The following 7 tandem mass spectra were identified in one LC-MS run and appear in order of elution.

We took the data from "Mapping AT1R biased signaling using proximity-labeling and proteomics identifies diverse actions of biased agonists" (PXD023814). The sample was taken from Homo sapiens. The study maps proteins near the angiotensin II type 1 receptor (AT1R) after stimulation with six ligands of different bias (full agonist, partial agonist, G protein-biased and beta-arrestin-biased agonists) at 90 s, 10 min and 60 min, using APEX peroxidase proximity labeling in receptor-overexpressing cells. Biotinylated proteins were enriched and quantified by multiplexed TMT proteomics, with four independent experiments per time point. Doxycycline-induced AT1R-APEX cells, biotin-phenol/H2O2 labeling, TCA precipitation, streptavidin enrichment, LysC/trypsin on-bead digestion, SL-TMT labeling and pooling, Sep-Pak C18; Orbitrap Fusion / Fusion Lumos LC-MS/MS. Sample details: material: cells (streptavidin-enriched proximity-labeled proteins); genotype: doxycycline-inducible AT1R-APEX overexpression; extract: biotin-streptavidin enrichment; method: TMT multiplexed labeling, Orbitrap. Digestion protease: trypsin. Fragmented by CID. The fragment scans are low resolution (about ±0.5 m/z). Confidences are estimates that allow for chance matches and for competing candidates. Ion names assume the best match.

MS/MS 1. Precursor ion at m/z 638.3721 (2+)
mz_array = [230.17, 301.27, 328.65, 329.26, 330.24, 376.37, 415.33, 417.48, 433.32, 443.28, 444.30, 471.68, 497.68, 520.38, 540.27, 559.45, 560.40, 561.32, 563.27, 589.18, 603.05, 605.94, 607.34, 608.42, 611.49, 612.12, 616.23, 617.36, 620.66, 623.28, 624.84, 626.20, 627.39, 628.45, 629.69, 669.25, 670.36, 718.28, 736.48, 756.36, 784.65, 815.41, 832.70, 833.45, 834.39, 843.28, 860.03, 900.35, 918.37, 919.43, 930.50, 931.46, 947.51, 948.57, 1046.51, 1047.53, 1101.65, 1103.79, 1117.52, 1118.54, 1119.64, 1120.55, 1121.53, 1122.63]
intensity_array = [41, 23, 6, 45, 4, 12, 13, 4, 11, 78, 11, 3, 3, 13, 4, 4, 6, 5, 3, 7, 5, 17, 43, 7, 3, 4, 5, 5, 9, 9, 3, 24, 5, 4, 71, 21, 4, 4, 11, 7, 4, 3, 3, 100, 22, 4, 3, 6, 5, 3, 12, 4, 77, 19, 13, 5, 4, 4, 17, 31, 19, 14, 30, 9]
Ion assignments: y(1) +K[TMT6plex] = 376.37 | y(2) +G = 433.32 | y(3) +S = 520.38 | y(4) +S = 607.34 | y(5) +E = 736.48 | y(6) +P = 833.45 | y(7) +N = 947.51 | b(1) +[TMT6plex]-V = 329.26 | b(2) +N = 443.28 | b(3) +P = 540.27 | b(4) +E = 669.25 | b(5) +S = 756.36 | b(7) +SG = 900.35 | y(7)-17 = 930.50 | a(1) = 301.27 | a(2) or y(2)-18 = 415.33 | precursor-18^2 = 629.69 | b(2)+i = 444.30 | y(4)+i = 608.42 | b(4)+i = 670.36 | y(6)+i = 834.39 | y(7)-17+i = 931.46 | y(7)+i = 948.57
Leading candidate: [TMT6plex]-VNPESSGK[TMT6plex] 99%
Formula: C49[13C]8H96N12[15N]2O18 | Theoretical neutral mass: 1274.7236 Da | Precursor error: +4.7 ppm | Measured neutral mass: 1274.730 Da | Stretches of unproven order: none

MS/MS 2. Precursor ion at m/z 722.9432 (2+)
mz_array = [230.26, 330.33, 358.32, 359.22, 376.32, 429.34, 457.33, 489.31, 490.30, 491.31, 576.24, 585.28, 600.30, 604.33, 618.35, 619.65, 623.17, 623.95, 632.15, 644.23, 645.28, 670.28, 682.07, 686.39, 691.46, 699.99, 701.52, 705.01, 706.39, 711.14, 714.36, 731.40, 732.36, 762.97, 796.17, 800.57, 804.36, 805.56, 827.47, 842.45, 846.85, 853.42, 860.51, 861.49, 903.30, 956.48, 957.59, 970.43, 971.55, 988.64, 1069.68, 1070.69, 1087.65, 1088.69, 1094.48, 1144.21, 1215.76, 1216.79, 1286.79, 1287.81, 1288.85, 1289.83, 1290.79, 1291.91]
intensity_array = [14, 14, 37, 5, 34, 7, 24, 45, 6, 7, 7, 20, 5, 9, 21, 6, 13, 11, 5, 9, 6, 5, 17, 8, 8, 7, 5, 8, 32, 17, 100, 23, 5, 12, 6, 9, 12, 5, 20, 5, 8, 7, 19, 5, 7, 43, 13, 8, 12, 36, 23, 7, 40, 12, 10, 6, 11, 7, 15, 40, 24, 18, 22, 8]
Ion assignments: y(1) +K[TMT6plex] = 376.32 | y(2) +L = 489.31 | y(3) +E = 618.35 | y(4) +L = 731.40 | y(5) +E = 860.51 | y(6) +Q = 988.64 | y(7) +V = 1087.65 | b(2) +[TMT6plex]-QV = 457.33 | b(3) +Q = 585.28 | b(5) +EL = 827.47 | b(6) +E = 956.48 | y(3)-18 = 600.30 | y(5)-18 = 842.45 | y(6)-17 = 971.55 | a(1) = 330.33 | a(2) = 429.34 | a(4) = 686.39 | b(1) or y(1)-18 = 358.32 | b(7) or y(7)-18 = 1069.68 | y(2)+i = 490.30 | y(4)+i = 732.36 | y(5)+i = 861.49 | b(6)+i = 957.59 | y(7)+i = 1088.69
Leading candidate: [TMT6plex]-QVQELELK[TMT6plex] 99%
Formula: C59[13C]8H115N13[15N]2O19 | Theoretical neutral mass: 1443.8703 Da | Precursor error: +1.1 ppm | Measured neutral mass: 1443.872 Da | Stretches of unproven order: none

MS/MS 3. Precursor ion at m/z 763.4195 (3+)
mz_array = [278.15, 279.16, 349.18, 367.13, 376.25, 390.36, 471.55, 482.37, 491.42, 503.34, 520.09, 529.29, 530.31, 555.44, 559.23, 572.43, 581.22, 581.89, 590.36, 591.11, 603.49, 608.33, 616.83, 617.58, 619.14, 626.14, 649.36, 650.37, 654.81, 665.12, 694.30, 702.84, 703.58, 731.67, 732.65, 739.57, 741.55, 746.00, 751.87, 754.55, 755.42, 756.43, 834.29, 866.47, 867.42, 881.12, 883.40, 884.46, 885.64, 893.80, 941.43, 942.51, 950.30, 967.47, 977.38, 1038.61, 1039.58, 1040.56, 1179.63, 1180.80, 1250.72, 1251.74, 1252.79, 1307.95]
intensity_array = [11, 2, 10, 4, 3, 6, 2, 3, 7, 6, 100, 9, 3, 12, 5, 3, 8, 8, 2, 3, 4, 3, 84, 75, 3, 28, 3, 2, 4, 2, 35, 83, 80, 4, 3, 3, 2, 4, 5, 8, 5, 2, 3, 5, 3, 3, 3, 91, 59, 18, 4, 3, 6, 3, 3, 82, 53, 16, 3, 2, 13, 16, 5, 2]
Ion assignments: y(4) = 390.36 | y(5) +I = 503.34 | y(9) = 941.43 | y(10) +P = 1038.61 | y(10)^2 = 520.09 | y(11)^2 +A = 555.44 | y(14)^2 +PPT = 702.84 | b(3) +[TMT6plex]-VSL = 529.29 | b(6) +PEE = 884.46 | b(9) +PPT = 1179.63 | b(10) +A = 1250.72 | b(10)^2 = 626.14 | b(15)^2 = 893.80 | b(4)-18 = 608.33 | b(6)-18 = 866.47 | b(10)-18^2 = 616.83 | b(3)+i = 530.31 | b(6)-18+i = 867.42 | b(6)+i = 885.64 | y(9)+i = 942.51 | y(10)+i = 1039.58
Leading candidate: [TMT6plex]-VSLPEEPPTAPPQNVIASGR 99%
Formula: C98[13C]4H167N26[15N]O32 | Theoretical neutral mass: 2287.2375 Da | Precursor error: -0.4 ppm | Measured neutral mass: 2287.237 Da | Stretches of unproven order: V1-L3, P4-E6, P7-T9, P12-V15, A17-R20

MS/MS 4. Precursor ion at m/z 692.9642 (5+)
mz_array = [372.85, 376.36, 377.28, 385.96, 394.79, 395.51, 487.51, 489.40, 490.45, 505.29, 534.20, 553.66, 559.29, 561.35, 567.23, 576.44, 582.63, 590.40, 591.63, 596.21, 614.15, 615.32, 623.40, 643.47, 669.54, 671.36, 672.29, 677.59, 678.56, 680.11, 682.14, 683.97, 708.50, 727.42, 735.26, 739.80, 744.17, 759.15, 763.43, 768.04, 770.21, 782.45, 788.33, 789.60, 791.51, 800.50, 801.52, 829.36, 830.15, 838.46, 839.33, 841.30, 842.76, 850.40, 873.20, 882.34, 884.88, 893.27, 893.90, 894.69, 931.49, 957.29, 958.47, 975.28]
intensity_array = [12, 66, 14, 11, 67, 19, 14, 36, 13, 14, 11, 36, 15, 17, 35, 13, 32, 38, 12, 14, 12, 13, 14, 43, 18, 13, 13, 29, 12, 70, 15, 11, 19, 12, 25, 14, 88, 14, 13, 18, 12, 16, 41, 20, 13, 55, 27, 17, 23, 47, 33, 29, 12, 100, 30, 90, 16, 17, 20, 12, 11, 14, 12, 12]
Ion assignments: y(1) +K[TMT6plex] = 376.36 | y(2) +L = 489.40 | y(3) +T = 590.40 | y(5) +PT = 788.33 | y(5)^2 = 394.79 | y(13)^2 = 838.46 | y(14)^2 +S = 882.34 | y(15)^2 +V = 931.49 | b(4) = 643.47 | b(14)^2 = 800.50 | b(15)^2 +V = 850.40 | b(5)-17 = 727.42 | y(1)+i = 377.28 | y(2)+i = 490.45
Leading candidate: [TMT6plex]-QVSVTNDGSQLGALVSPEC[Carbamidomethyl]GDLSEPTTLK[TMT6plex] 90%
Formula: C141[13C]8H248N36[15N]2O53S | Theoretical neutral mass: 3459.7809 Da | Precursor error: +1.1 ppm | Measured neutral mass: 3459.785 Da | Stretches of unproven order: Q1-V4, T5-L14, P17-E24, P25-T26

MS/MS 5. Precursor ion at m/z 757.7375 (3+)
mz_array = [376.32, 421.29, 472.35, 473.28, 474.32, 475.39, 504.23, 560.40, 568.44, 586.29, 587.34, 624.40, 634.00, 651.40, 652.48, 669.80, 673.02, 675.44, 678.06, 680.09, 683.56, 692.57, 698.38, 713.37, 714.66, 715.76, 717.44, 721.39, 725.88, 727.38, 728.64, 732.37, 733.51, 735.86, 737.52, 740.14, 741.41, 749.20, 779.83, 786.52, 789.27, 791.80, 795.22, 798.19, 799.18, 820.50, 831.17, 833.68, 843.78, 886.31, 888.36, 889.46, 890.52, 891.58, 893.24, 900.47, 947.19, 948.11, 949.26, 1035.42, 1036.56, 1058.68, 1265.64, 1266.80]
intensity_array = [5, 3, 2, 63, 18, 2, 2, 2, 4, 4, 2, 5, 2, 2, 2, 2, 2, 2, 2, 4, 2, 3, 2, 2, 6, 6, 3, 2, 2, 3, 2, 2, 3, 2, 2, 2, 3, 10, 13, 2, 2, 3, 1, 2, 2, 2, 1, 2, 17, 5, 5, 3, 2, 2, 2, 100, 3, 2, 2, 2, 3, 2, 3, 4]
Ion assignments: y(1) +K[TMT6plex] = 376.32 | y(2) +P = 473.28 | y(3) +I = 586.29 | y(9)^2 = 692.57 | b(5) = 789.27 | b(6) +V = 888.36 | b(9) +FTE = 1265.64 | b(11)^2 +YE = 779.83 | b(9)-18^2 = 624.40 | b(12)^2 or y(5) = 843.78 | y(2)+i = 474.32 | y(3)+i = 587.34 | b(6)+i = 889.46
Leading candidate: [TMT6plex]-LEEGMVFTEYEQIPK[TMT6plex] 99%
Formula: C98[13C]8H165N19[15N]2O31S | Theoretical neutral mass: 2270.1910 Da | Precursor error: -0.2 ppm | Measured neutral mass: 2270.191 Da | Stretches of unproven order: L1-M5, F7-E9, Y10-E11

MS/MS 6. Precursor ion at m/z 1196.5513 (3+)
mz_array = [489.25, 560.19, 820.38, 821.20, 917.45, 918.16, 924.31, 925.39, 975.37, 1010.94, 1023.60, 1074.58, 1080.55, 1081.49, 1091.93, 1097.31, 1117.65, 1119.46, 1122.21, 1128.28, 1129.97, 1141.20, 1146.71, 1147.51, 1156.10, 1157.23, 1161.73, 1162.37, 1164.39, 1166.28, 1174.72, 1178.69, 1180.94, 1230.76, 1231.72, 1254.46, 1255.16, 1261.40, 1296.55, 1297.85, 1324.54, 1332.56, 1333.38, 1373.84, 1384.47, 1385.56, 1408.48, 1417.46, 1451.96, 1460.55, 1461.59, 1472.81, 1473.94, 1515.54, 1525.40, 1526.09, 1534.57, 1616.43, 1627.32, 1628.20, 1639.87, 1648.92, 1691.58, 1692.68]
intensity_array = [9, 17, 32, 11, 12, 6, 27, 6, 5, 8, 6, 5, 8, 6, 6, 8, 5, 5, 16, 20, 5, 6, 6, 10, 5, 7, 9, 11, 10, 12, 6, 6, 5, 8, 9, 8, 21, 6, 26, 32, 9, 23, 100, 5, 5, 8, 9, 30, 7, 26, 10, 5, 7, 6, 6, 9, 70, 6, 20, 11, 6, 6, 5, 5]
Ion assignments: y(8) = 924.31 | y(9) +R = 1080.55 | y(11) +DT = 1296.55 | y(25)^2 = 1384.47 | b(2) +[TMT6plex]-C[Carbamidomethyl]V = 489.25 | b(3) +A = 560.19 | b(5) +PY = 820.38 | b(6) +P = 917.45 | b(8) +SL = 1117.65 | b(9) +L = 1230.76 | b(13) = 1648.92 | b(19)^2 = 1146.71 | b(21)^2 +DT = 1254.46 | b(22)^2 +R = 1332.56 | b(25)^2 +PAS = 1460.55 | b(17)-18^2 = 1023.60 | b(5)+i = 821.20 | y(8)+i = 925.39 | y(9)+i = 1081.49
Leading candidate: [TMT6plex]-C[Carbamidomethyl]VAPYPSLLSSEDNADDEVDTRPASFWETS 90%
Formula: C152[13C]4H232N37[15N]O57S | Theoretical neutral mass: 3586.6249 Da | Precursor error: +2.0 ppm | Measured neutral mass: 3586.632 Da | Stretches of unproven order: C1-V2, P4-Y5, S7-L8, S10-D13, N14-V19, D20-T21, P23-S25, F26-S30

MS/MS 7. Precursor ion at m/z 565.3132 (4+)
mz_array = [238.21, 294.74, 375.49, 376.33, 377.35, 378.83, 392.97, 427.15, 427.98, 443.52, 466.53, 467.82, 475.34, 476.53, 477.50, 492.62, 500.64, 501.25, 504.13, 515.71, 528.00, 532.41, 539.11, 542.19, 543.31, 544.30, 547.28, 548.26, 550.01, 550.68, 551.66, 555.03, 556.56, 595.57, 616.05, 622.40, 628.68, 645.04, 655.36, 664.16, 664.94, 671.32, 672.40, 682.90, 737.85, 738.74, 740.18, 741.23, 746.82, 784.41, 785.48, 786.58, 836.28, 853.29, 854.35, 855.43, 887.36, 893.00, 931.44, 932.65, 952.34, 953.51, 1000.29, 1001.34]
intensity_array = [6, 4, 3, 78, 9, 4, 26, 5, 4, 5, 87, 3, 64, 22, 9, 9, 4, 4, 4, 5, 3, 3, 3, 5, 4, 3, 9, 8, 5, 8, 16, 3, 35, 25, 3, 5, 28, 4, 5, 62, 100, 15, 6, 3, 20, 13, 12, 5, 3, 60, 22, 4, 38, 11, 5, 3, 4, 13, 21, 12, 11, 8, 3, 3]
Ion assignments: y(1) +K[TMT6plex] = 376.33 | y(2) +V = 475.34 | y(8)^2 = 551.66 | y(9)^2 +E = 616.05 | y(10)^2 +P = 664.16 | y(11)^2 +F = 737.85 | b(4) = 671.32 | b(5) +I = 784.41 | b(5)^2 = 392.97 | b(6) +F = 931.44 | b(13)^2 = 836.28 | y(1)+i = 377.35 | y(2)+i = 476.53 | b(4)+i = 672.40 | b(5)+i = 785.48
Leading candidate: [TMT6plex]-LVDNIFPEDPEDGLVK[TMT6plex] 99%
Formula: C97[13C]8H166N20[15N]2O32 | Theoretical neutral mass: 2257.2248 Da | Precursor error: -0.5 ppm | Measured neutral mass: 2257.224 Da | Stretches of unproven order: L1-N4, D9-G13